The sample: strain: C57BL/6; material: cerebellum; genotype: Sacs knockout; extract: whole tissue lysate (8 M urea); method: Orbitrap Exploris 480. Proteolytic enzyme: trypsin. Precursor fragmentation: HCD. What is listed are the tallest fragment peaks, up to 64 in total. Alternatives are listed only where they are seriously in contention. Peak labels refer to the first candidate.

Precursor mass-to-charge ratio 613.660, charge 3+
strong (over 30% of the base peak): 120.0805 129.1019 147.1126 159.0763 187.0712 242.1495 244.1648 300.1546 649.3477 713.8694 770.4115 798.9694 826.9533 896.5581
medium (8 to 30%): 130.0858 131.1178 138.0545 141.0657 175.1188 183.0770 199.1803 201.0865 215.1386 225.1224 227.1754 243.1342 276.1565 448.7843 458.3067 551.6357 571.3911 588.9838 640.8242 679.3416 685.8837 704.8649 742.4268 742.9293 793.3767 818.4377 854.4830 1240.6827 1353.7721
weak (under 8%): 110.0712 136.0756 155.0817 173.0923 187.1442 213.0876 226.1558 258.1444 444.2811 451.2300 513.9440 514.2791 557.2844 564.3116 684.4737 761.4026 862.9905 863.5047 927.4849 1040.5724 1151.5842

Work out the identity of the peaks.
imm F (120.0805); y1-H2O (129.1019); y1-NH3 (130.0858); y1 (147.1126); a2 (159.0763); EA-CO internal (173.0923); EA-H2O internal (183.0770); b2 (187.0712); LL-CO internal (199.1803); EA internal (201.0865); EL-CO internal (215.1386); EL-H2O internal (225.1224); LL internal (227.1754); EL internal (243.1342); y2-H2O (258.1444); y2 (276.1565); b3 (300.1546); y13 3+ (513.9440); y13 3+ M+1 (514.2791); y14 3+ (551.6357); y9 2+ (557.2844); y11 2+ (649.3477); y12-H2O 2+ (704.8649); y12 2+ (713.8694); y13-H2O 2+ (761.4026); y13 2+ (770.4115); y14-NH3 2+ (818.4377); y14 2+ (826.9533)

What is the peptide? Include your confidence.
{"GELLEAIKRDFGSFEK": "very strong"}